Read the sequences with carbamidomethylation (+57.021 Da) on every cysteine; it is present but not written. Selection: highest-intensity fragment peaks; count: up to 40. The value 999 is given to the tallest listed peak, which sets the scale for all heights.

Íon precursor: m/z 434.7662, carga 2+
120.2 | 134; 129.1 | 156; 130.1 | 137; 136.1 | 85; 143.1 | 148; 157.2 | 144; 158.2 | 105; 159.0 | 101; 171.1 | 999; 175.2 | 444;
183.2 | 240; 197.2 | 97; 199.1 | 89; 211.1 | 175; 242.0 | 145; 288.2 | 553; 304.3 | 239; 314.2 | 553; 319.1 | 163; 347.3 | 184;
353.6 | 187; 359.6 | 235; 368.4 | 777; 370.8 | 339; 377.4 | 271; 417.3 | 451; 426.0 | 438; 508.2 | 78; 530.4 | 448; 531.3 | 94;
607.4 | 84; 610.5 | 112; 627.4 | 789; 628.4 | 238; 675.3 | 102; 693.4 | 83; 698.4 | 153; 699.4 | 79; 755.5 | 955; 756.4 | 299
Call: IGAPLELR
ID confidence: 99%
Modifications: none
Molecular formula: C39H69N11O11
Calculated monoisotopic mass: 867.5178 Da
Mass error: +0.1 ppm
Explained intensity: 61%
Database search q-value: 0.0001
Protein match: Homoserine dehydrogenase (MSMEG_4957, A0R221)
Order taken from the database: none
Fragment matches: 143.1: a2 | 157.2: y1-H2O | 171.1: b2 | 175.2: y1 | 288.2: y2 | 314.2: y5(2+) | 417.3: y3 | 426.0: precursor-H2O(2+) | 530.4: y4 | 531.3: y4 M+1 | 627.4: y5 | 628.4: y5 M+1 | 698.4: y6 | 699.4: y6 M+1 | 755.5: y7 | 756.4: y7 M+1

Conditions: Source species: Mycolicibacterium smegmatis. Conditions of this sample: material: whole cells; medium: Middlebrook 7H9; time: mid-exponential phase (OD600 0.8); genotype: nagA deletion mutant. Digested with trypsin. Which instrument? Orbitrap Fusion. Low-resolution MS/MS; allow 0.5 m/z on fragment masses.